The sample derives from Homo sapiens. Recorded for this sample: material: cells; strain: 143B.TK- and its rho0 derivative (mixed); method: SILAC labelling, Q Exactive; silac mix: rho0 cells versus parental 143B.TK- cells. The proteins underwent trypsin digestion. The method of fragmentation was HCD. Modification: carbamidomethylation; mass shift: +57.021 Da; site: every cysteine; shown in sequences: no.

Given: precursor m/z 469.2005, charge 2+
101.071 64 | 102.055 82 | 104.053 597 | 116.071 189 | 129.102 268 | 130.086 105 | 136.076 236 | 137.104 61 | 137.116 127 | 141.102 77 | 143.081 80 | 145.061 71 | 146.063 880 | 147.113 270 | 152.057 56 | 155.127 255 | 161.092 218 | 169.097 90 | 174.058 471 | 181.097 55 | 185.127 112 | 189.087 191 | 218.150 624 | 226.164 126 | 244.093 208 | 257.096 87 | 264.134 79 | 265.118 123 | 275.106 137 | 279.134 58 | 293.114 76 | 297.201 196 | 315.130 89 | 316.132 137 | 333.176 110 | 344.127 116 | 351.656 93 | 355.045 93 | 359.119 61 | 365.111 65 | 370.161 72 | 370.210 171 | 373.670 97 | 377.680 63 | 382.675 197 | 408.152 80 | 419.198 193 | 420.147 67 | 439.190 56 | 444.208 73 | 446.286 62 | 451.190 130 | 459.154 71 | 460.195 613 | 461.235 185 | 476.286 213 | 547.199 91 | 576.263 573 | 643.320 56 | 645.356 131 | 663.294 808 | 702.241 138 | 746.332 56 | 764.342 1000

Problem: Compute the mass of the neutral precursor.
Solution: Taking the proton mass 1.00728 off the m/z and then multiplying by 2 gives 936.386 Da.

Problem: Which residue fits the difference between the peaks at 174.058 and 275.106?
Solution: The spacing comes out at 101.048. That corresponds to threonine (T), residue mass 101.048.

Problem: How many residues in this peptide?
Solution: Residues: 8.

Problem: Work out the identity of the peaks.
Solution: [(147.113, "y1+"), (218.150, "y2+"), (333.176, "y3+"), (461.235, "y4+"), (576.263, "y5+"), (663.294, "y6+"), (764.342, "y7+"), (382.675, "y7++"), (174.058, "b1+"), (275.106, "b2+"), (129.102, "y1-H2O+"), (130.086, "y1-NH3+"), (444.208, "y4-NH3+"), (746.332, "y7-H2O+"), (373.670, "y7-H2O++"), (257.096, "b2-H2O+"), (344.127, "b3-H2O+"), (459.154, "b4-H2O+"), (702.241, "b6-H2O+"), (146.063, "a1+"), (460.195, "parent-H2O++"), (161.092, "int. TS-CO"), (189.087, "int. TS"), (244.093, "int. DQ"), (315.130, "int. QDA"), (359.119, "int. DQD"), (101.071, "immonium Q"), (104.053, "immonium M")]

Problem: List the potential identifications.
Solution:
1) (ac)-MTSDQDAK (very high)

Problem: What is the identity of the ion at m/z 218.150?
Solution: m/z 218.150 is identified as y2+, representing the last 2 residues (AK), charge 1+.

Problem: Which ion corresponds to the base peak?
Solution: m/z 764.342 is due to y7+, that is, the last 7 residues (TSDQDAK), charge 1+.

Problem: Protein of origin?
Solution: La-related protein 4B (LARP4B, Q92615), residues 1 to 8.

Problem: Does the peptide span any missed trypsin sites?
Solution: Missed sites: 0.